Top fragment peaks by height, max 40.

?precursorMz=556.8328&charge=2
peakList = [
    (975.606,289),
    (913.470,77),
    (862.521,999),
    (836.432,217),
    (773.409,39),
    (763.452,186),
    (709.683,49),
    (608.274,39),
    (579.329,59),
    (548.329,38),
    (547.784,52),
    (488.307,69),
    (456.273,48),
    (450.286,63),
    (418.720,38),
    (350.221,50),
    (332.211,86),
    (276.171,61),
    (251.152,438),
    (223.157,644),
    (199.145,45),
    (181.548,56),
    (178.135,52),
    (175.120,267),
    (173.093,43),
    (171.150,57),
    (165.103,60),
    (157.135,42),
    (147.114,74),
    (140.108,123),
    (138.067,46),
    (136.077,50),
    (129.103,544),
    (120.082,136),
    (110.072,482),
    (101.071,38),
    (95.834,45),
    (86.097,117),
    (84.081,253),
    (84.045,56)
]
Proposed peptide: HIVK(+56.03)EFKR - 0.90
Modified residues: propionylation on K4
Formula: C52H85N15O12
Theoretical neutral mass: 1111.6502 Da
Precursor mass error: +0.7 ppm
Explained intensity: 69%
Bonds covered: 6 of 7
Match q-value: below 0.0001
From protein: Stress-70 protein, mitochondrial (HSPA9, P38646)
Taxon: Homo sapiens
Matched peaks: 862.521 = y6; 223.157 = a2; 110.072 = imm H; 251.152 = b2; 975.606 = y7; 175.120 = y1; 84.081 = imm K-NH3; 763.452 = y5; 120.082 = imm F; 86.097 = imm L/I; 332.211 = b3-H2O; 488.307 = y7(2+); 450.286 = y3; 276.171 = int(FK); 579.329 = y4; 84.045 = imm E-H2O; 350.221 = b3

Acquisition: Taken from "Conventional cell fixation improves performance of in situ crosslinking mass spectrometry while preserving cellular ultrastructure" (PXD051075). Organisms in this study: Escherichia coli and Homo sapiens. Recorded for this sample: strain: A549; material: cells; treatment: 4% formaldehyde fixation; dose: 1 mM labeling reagent; time: 30 min labeling; medium: Ham's F-12K with 10% FBS. The digestion used trypsin. Acquisition details: instrument Orbitrap Eclipse, fragmentation HCD.